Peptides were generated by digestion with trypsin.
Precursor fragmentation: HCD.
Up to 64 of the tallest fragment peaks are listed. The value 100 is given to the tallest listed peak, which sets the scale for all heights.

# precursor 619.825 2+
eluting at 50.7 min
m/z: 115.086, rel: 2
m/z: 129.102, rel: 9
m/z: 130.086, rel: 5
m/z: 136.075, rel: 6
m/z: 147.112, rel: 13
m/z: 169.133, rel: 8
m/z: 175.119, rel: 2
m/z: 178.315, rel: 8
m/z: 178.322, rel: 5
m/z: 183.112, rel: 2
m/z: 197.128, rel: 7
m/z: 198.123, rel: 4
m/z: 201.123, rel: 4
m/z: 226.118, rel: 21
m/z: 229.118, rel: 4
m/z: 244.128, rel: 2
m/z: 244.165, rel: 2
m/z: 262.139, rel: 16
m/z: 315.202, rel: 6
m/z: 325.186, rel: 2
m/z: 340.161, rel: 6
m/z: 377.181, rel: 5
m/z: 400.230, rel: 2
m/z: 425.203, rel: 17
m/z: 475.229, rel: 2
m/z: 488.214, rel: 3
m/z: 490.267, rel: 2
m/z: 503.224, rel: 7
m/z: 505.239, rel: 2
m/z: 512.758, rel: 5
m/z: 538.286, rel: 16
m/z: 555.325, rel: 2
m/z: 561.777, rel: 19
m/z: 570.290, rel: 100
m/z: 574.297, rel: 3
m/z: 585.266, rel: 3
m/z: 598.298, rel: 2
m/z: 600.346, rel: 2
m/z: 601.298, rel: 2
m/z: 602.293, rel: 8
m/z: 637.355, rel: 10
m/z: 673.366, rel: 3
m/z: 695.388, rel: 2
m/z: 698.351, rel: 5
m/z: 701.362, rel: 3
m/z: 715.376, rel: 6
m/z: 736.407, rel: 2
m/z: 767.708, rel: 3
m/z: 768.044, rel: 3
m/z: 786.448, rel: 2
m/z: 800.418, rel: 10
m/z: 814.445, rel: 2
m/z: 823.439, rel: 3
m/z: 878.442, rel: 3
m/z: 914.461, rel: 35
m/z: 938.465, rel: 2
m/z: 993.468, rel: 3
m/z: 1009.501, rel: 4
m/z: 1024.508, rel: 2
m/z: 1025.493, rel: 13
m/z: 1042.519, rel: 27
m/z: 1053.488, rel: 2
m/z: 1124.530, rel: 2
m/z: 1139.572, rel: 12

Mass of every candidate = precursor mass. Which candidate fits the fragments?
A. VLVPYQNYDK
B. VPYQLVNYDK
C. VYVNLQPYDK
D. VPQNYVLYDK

Answer: D
Matches among the b and y ions: 6 for A, 8 for B, 6 for C and 15 for D.

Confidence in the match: 0.99
Explained peaks:
570.290 → y9++
914.461 → y7
1042.519 → y8
226.118 → PQ internal
561.777 → y9-NH3++
425.203 → y3
538.286 → y4
262.139 → y2
1025.493 → y8-NH3
147.112 → y1
1139.572 → y9
637.355 → y5
800.418 → y6
129.102 → y1-H2O
602.293 → b5
169.133 → a2
503.224 → PQNY internal
197.128 → b2
340.161 → PQN internal
715.376 → PQNYVL internal
136.075 → imm Y
512.758 → y8-H2O++
130.086 → y1-NH3
377.181 → NYV internal
198.123 → PQ-CO internal
701.362 → b6
585.266 → b5-NH3
574.297 → a5
673.366 → a6
1024.508 → y8-H2O
244.128 → y2-H2O
325.186 → b3
814.445 → b7
505.239 → QNYV internal
786.448 → a7
490.267 → NYVL internal